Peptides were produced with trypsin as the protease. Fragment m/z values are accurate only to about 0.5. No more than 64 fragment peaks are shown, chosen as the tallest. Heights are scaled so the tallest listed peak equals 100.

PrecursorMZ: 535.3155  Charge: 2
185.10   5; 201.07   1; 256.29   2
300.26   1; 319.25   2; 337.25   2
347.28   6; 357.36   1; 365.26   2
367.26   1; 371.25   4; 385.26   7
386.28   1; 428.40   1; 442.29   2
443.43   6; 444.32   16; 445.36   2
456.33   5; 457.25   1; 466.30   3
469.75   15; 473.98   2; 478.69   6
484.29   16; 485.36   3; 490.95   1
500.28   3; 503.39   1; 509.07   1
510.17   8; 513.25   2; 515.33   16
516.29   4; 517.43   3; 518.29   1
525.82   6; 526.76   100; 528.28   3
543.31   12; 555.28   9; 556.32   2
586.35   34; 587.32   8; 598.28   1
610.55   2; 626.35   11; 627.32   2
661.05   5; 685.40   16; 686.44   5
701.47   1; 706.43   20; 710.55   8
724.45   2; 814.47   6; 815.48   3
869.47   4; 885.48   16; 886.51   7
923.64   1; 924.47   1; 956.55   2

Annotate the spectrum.
m/z 586.35: y6
m/z 706.43: b8-NH3
m/z 885.48: y9
m/z 484.29: b5
m/z 444.32: y4
m/z 685.40: y7
m/z 515.33: y5
m/z 469.75: y10-H2O(2+)
m/z 626.35: b7
m/z 555.28: b6
m/z 587.32: y6 13C
m/z 886.51: y9 13C
m/z 385.26: b4
m/z 814.47: y8
m/z 478.69: y10(2+)
m/z 443.43: y9(2+)
m/z 347.28: y3
m/z 686.44: y7 13C
m/z 185.10: b2
m/z 456.33: a5
m/z 516.29: y5 13C
m/z 815.48: y8 13C
m/z 466.30: b5-H2O
m/z 485.36: b5 13C
m/z 256.29: b3
m/z 445.36: y4 13C
m/z 627.32: b7 13C
m/z 556.32: b6 13C
m/z 386.28: b4 13C

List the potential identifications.
IAAEVAAPLSK - 99%